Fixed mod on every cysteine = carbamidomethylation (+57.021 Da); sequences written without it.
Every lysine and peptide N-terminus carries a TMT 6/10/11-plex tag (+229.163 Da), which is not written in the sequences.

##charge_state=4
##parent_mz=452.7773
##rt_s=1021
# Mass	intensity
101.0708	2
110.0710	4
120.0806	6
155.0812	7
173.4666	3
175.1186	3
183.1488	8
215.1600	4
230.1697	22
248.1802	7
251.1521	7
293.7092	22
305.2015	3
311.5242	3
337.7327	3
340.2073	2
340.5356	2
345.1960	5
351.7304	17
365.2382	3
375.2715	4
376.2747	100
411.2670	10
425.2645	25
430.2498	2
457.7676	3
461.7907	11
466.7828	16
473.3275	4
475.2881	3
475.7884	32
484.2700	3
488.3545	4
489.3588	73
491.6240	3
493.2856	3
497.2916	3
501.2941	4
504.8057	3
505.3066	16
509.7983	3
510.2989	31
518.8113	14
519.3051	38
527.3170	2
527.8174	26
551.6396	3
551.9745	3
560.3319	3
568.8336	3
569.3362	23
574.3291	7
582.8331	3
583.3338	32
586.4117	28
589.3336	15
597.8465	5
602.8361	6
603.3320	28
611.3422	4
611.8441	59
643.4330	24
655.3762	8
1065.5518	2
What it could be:
1) DKFTSQGPLK, probability 0.99
Molecular formula: C74[13C]12H141N16[15N]3O22; Precursor error: -0.6 ppm; Share of listed intensity explained: 70%; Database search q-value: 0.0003; Order not fixed by the main ion series: none
Annotated peaks:
376.2747 → y1
489.3588 → y2
586.4117 → y3
293.7092 → y3 2+
643.4330 → y4
345.1960 → b1
351.7304 → b2 2+
425.2645 → b3 2+
475.7884 → b4 2+
519.3051 → b5 2+
583.3338 → b6 2+
611.8441 → b7 2+
466.7828 → b4-H2O 2+
510.2989 → b5-H2O 2+
574.3291 → b6-H2O 2+
602.8361 → b7-H2O 2+
603.3320 → b7-NH3 2+
155.0812 → internal GP
101.0708 → immonium Q
120.0806 → immonium F
230.1697 → cleaved tag

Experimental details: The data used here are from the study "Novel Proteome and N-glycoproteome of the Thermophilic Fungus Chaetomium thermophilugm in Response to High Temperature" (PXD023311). Species of origin: Thermochaetoides thermophila. Conditions of this sample: strain: CGMCC 3.17990; material: mycelium; medium: CCM medium; time: 3 days growth; temperature: 30, 50 and 55 °C mixed in one TMT set; fraction: 17. The peptides come from proteins digested with trypsin. MS/MS on Q Exactive Plus, fragmentation by HCD.